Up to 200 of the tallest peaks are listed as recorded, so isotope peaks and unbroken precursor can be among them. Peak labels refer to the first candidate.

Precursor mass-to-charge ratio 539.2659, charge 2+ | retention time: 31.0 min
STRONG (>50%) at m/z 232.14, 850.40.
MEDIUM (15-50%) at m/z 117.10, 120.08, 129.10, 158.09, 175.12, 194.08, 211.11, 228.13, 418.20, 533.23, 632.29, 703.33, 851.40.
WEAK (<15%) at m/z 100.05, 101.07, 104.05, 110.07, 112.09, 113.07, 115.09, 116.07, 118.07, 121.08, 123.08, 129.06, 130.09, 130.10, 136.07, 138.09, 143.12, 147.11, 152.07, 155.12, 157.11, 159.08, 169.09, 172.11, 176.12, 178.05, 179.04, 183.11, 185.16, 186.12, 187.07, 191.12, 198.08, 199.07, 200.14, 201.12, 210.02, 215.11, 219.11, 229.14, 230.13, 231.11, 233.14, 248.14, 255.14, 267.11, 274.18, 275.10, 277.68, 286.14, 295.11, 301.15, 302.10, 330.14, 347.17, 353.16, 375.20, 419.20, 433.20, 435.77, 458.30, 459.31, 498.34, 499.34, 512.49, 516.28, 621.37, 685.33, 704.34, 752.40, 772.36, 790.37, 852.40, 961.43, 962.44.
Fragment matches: 101.07 Q immonium; 112.09 R-NH3 immonium; 120.08 F immonium; 121.08 F immonium isotope; 157.11 y1-H2O; 158.09 y1-NH3; 159.08 int. DA-CO; 175.12 y1; 176.12 y1 isotope; 187.07 int. DA; 191.12 int. FA-CO; 200.14 a2; 211.11 b2-NH3; 215.11 y2-NH3; 219.11 int. FA; 228.13 b2; 229.14 b2 isotope; 232.14 y2; 233.14 y2 isotope; 302.10 int. DAD; 330.14 y3-NH3; 347.17 y3; 375.20 b3; 418.20 y4; 419.20 y4 isotope; 433.20 int. FAVD; 533.23 y5; 632.29 y6; 685.33 y7-H2O; 703.33 y7; 704.34 y7 isotope; 850.40 y8; 851.40 y8 isotope; 852.40 y8 2nd isotope; 961.43 y9-NH3; 962.44 y9-NH3 isotope
Sequences that fit:
1) VQFAVDADGR - 99%
PTMs: none; Elemental formula: C46H72N14O16; Error: -7.3 ppm; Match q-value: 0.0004; Protein match: Uncharacterized RNA methyltransferase SCO5901 (SCO5901, O54099); Observed mass: 1076.517 Da; Order not fixed by the main ion series: V1-Q2

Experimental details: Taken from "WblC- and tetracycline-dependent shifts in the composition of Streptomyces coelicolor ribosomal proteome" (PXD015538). Material from Streptomyces coelicolor A3(2) was analysed. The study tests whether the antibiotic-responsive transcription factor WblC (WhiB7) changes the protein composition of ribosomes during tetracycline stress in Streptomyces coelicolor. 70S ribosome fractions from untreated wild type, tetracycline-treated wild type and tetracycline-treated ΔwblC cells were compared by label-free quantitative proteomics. Recorded for this sample: strain: A3(2); material: 70S ribosome fraction; genotype: wblC deletion mutant; treatment: tetracycline; dose: 0.25 µg/ml; time: 2 h. Enzymatic digestion was performed using trypsin. Instrument and fragmentation method: Q Exactive, HCD.